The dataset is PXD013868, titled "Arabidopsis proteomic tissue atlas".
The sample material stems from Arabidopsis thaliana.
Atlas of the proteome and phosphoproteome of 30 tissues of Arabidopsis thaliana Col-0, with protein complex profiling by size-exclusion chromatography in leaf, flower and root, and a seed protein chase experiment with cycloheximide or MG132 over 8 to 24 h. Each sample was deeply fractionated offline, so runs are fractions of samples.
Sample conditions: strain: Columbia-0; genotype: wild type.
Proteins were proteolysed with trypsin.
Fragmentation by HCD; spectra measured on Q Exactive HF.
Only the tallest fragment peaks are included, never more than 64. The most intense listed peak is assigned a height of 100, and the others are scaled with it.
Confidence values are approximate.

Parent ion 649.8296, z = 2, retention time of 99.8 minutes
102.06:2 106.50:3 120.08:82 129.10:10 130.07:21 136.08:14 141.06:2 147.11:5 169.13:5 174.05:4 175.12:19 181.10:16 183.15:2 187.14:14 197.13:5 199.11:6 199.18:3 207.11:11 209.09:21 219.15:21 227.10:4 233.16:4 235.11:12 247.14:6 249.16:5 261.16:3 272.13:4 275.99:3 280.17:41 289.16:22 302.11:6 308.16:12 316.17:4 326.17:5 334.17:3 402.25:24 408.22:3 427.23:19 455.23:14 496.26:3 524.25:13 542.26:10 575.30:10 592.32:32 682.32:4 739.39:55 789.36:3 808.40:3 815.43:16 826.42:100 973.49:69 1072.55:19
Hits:
1. EPVFSFW(kyn)LNR, probability 0.90
Modified residues: oxidation to kynurenine on W7
Cleavages seen: 8 of 9
Observed mass: 1297.645 Da
Peaks accounted for: a1 = 102.06; imm(F) = 120.08; internal PV-CO = 169.13; y1 = 175.12; internal PV = 197.13; a2 = 199.11; internal FS-CO = 207.11; b2-H2O = 209.09; internal VF-CO = 219.15; b2 = 227.10; internal FS = 235.11; internal VF = 247.14; y2-NH3 = 272.13; y2 = 289.16; b3-H2O = 308.16; internal VFS-H2O = 316.17; b3 = 326.17; internal VFS = 334.17; y3 = 402.25; b4-H2O = 455.23; b5-H2O = 542.26; y4-NH3 = 575.30; y4 = 592.32; y5 = 739.39; y6 = 826.42; y7 = 973.49; y8 = 1072.55